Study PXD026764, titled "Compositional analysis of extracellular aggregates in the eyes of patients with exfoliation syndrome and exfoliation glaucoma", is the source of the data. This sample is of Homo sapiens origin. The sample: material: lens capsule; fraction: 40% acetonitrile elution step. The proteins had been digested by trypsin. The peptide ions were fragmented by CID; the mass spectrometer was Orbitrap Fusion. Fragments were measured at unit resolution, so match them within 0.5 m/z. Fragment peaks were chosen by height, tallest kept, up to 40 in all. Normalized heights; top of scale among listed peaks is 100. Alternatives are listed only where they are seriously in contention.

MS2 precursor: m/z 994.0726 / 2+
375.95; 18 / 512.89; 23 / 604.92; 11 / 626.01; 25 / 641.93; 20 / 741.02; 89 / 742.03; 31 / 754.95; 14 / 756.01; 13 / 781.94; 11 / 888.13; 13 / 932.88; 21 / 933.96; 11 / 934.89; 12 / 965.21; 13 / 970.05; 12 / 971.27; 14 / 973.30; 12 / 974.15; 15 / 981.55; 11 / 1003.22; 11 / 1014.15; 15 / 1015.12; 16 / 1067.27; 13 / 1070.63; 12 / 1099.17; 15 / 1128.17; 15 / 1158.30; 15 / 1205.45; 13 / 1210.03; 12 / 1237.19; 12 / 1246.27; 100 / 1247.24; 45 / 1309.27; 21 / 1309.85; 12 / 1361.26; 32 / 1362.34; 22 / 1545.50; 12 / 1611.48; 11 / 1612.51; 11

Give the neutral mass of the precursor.
1986.131 Da [(m/z − 1.00728) × 2].

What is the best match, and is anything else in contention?
1. (+229.16)-VIALDFLGFGFSDK(+229.16) (prob. 0.95)

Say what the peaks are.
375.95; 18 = y(1) / 512.89; 23 = b(3) / 604.92; 11 = n/a / 626.01; 25 = b(4) / 641.93; 20 = n/a / 741.02; 89 = b(5) / 742.03; 31 = b(5) iso1 / 754.95; 14 = n/a / 756.01; 13 = n/a / 781.94; 11 = y(5) / 888.13; 13 = b(6) / 932.88; 21 = n/a / 933.96; 11 = n/a / 934.89; 12 = n/a / 965.21; 13 = n/a / 970.05; 12 = n/a / 971.27; 14 = n/a / 973.30; 12 = n/a / 974.15; 15 = n/a / 981.55; 11 = n/a / 1003.22; 11 = n/a / 1014.15; 15 = n/a / 1015.12; 16 = n/a / 1067.27; 13 = n/a / 1070.63; 12 = n/a / 1099.17; 15 = y(8) / 1128.17; 15 = n/a / 1158.30; 15 = n/a / 1205.45; 13 = b(9) / 1210.03; 12 = n/a / 1237.19; 12 = n/a / 1246.27; 100 = y(9) / 1247.24; 45 = y(9) iso1 / 1309.27; 21 = n/a / 1309.85; 12 = n/a / 1361.26; 32 = y(10) / 1362.34; 22 = y(10) iso1 / 1545.50; 12 = y(12) / 1611.48; 11 = b(13) / 1612.51; 11 = b(13) iso1

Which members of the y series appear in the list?
y1, y5, y8, y9, y10 and y12.

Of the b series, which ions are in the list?
b3, b4, b5, b6, b9 and b13.